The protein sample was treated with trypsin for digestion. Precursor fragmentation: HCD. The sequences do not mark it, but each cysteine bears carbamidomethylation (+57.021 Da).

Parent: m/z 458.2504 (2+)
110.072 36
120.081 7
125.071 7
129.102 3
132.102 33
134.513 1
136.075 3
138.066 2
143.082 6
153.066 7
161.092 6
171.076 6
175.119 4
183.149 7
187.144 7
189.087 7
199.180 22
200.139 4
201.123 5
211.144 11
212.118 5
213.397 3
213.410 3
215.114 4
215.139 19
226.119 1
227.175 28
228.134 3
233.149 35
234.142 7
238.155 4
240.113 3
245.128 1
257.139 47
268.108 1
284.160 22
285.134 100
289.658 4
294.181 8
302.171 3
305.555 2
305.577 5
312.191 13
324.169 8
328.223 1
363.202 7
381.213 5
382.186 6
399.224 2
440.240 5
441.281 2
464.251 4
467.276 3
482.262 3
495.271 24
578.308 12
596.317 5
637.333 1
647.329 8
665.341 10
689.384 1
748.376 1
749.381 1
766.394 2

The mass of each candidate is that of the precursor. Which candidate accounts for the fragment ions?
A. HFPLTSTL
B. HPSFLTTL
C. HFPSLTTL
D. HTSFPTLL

HFPLTSTL, option A. In terms of matched b and y ions, the counts are 6 for A, 2 for B, 4 for C and 1 for D.

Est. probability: 99%
Ions assigned:
110.072: immonium H
120.081: immonium F
132.102: y1
161.092: TS-CO internal
171.076: TS-H2O internal
183.149: PL-CO internal
189.087: TS internal
211.144: PL internal
215.139: y2-H2O
233.149: y2
245.128: FP internal
257.139: a2
285.134: b2
289.658: b5-H2O^2
294.181: PLT-H2O internal
302.171: y3-H2O
312.191: PLT internal
382.186: b3
399.224: PLTS internal
467.276: a4
495.271: b4
578.308: b5-H2O
596.317: b5
665.341: b6-H2O
766.394: b7-H2O